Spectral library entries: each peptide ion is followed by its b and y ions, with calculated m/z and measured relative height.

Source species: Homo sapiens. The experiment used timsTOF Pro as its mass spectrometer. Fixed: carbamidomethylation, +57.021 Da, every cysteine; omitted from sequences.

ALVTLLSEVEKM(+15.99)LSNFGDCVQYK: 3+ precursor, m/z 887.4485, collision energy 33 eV
284.197 755 b3
385.245 453 b4
498.329 165 b5
739.326 582 y12²⁺
1082.008 855 y18²⁺
1138.551 999 y19²⁺
1189.074 496 y20²⁺

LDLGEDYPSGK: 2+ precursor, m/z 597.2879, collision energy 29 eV
229.118 477 b2
291.166 454 y3
342.202 189 b3
388.219 290 y4
399.224 712 b4
528.266 398 b5
551.282 258 y5
643.293 385 b6
666.309 166 y6
795.352 189 y7
806.357 29 b7
852.373 999 y8
903.409 29 b8
965.457 353 y9
1080.484 222 y10

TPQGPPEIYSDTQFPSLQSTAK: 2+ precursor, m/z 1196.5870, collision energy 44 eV
534.288 742 y5
707.336 443 b7
734.404 999 y7
820.420 754 b8
831.457 335 y8
978.525 323 y9
1185.542 180 b11
1414.649 54 b13

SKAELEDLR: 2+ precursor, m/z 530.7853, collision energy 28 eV
288.203 553 y2
532.273 999 y4
645.357 446 y5
773.368 223 b7
774.399 644 y6
845.436 256 y7